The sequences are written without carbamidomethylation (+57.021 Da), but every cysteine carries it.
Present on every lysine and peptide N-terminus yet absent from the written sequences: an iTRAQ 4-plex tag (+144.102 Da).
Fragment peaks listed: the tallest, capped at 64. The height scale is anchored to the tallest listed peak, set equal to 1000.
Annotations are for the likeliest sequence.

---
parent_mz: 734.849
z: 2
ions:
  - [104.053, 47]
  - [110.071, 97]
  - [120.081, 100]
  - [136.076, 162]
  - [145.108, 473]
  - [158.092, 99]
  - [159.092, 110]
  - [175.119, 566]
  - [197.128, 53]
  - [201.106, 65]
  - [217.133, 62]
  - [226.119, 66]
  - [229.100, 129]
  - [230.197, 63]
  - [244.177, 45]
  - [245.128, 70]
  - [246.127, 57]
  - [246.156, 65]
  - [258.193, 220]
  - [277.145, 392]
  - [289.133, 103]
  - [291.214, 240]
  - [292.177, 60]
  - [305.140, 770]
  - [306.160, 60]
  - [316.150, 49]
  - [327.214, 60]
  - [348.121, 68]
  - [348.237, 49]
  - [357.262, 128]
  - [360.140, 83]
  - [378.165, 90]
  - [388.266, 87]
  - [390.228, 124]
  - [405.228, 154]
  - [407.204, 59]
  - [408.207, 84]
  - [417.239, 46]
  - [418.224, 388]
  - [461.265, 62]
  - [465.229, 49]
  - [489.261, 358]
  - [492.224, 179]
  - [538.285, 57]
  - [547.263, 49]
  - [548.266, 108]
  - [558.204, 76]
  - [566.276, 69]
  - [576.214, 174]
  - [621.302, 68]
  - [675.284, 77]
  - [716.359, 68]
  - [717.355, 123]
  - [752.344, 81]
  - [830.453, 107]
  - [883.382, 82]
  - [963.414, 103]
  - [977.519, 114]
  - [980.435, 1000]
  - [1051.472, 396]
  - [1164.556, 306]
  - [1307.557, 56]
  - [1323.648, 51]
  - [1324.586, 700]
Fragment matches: y1 +R = 175.119, y2 +M = 306.160, y3 +V = 405.228, y5 +SE = 621.302, y6 +M = 752.344, y7 +M = 883.382, y8 +P = 980.435, y9 +A = 1051.472, y10 +L = 1164.556, b1 +C = 305.140, b2 +L = 418.224, b3 +A = 489.261, b5 +PM = 717.355, y1-NH3 = 158.092, y2-NH3 = 289.133, y8-NH3 = 963.414, a1 = 277.145, a2 = 390.228, a3 = 461.265, int(PM-CO) = 201.106, int(PM) = 229.100, int(SEV) = 316.150, int(MSE) = 348.121, int(PMM) = 360.140, int(PMMSE) = 576.214, int(PMMSEV) = 675.284, M immonium = 104.053, tag ion = 145.108
Interpretation: CLAPMMSEVMR (almost certain, 99%)
Theoretical neutral mass: 1467.6828 Da; Matched intensity: 63%; Source protein: Trifunctional enzyme subunit alpha, mitochondrial (Hadha, Q8BMS1); Protein positions: 550-560; Protein's organism: Mus musculus; Measured neutral mass: 1467.683 Da

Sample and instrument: The biological material was derived from Mus musculus. Recorded for this sample: material: sperm; itraq mix: Cmtm4 knockout and wild type. Peptides were produced with trypsin as the protease. The mass spectrometer used for acquisition was Q Exactive.